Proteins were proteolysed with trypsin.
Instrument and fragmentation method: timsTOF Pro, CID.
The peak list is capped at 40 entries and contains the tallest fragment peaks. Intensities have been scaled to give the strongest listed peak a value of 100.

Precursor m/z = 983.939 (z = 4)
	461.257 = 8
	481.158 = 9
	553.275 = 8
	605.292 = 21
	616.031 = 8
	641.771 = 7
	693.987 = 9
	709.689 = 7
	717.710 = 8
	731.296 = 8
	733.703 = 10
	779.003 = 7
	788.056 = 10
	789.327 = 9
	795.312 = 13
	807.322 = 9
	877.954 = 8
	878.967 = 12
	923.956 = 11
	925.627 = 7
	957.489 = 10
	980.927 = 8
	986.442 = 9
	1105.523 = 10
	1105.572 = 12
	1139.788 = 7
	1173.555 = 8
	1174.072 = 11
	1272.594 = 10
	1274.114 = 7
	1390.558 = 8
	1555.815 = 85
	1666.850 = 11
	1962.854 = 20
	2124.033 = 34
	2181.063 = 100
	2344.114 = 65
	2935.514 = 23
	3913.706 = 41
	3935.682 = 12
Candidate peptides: {"YGLDGVDFDDEYAEYGN(-17.03)NGTAQPNDSSFVHLVTALR": 0.20, "YGLDGVDFDDEYAEYGNN(-17.03)GTAQPNDSSFVHLVTALR": 0.20}
Neutral mass: 3931.727 Da
Peaks accounted for (first sequence):
	461.257 = 8 <?>
	481.158 = 9 <?>
	553.275 = 8 <?>
	605.292 = 21 <b6>
	616.031 = 8 <?>
	641.771 = 7 <?>
	693.987 = 9 <?>
	709.689 = 7 <?>
	717.710 = 8 <?>
	731.296 = 8 <?>
	733.703 = 10 <?>
	779.003 = 7 <?>
	788.056 = 10 <?>
	789.327 = 9 <?>
	795.312 = 13 <?>
	807.322 = 9 <?>
	877.954 = 8 <y16 2+>
	878.967 = 12 <?>
	923.956 = 11 <?>
	925.627 = 7 <?>
	957.489 = 10 <?>
	980.927 = 8 <?>
	986.442 = 9 <?>
	1105.523 = 10 <?>
	1105.572 = 12 <?>
	1139.788 = 7 <?>
	1173.555 = 8 <?>
	1174.072 = 11 <?>
	1272.594 = 10 <y24 2+>
	1274.114 = 7 <?>
	1390.558 = 8 <?>
	1555.815 = 85 <y14>
	1666.850 = 11 <y15-NH3>
	1962.854 = 20 <?>
	2124.033 = 34 <y20>
	2181.063 = 100 <y21>
	2344.114 = 65 <y22>
	2935.514 = 23 <?>
	3913.706 = 41 <?>
	3935.682 = 12 <?>